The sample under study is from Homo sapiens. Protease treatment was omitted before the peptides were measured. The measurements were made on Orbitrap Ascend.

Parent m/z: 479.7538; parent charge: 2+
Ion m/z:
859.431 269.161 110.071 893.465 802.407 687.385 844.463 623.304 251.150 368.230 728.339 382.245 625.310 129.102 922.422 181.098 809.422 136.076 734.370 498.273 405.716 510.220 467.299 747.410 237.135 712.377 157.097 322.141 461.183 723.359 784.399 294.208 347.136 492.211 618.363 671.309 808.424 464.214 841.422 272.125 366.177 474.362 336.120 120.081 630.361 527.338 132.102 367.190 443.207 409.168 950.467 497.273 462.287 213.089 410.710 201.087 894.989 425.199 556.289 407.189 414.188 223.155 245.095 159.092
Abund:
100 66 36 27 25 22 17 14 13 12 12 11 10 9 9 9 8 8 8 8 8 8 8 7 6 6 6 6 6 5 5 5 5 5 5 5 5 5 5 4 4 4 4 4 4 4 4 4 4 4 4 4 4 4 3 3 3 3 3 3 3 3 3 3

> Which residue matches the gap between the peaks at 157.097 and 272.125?
gap=115.028; residue=aspartate (D); residue mass=115.027

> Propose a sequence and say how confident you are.
VGDGYVVHL
Confidence: high
Alternative assignments: none

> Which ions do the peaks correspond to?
{"132.102": "y_1", "269.161": "y_2", "368.230": "y_3", "467.299": "y_4", "630.361": "y_5", "687.385": "y_6", "802.407": "y_7", "859.431": "y_8", "157.097": "b_2", "272.125": "b_3", "492.211": "b_5", "251.150": "y_2-H2O", "784.399": "y_7-H2O", "841.422": "y_8-H2O", "129.102": "a_2", "464.214": "a_5", "237.135": "VH internal", "336.120": "DGY internal", "110.071": "imm. H", "136.076": "imm. Y"}

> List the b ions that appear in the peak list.
b2, b3 and b5.

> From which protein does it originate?
Phospholipase A and acyltransferase 2 (PLAAT2, Q9NWW9), residues 28 to 36 (other genes whose proteins hold it: 1).

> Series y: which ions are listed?
y1, y2, y3, y4, y5, y6, y7 and y8.

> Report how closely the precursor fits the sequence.
The error is +1.1 ppm relative to the theoretical m/z of 479.7533.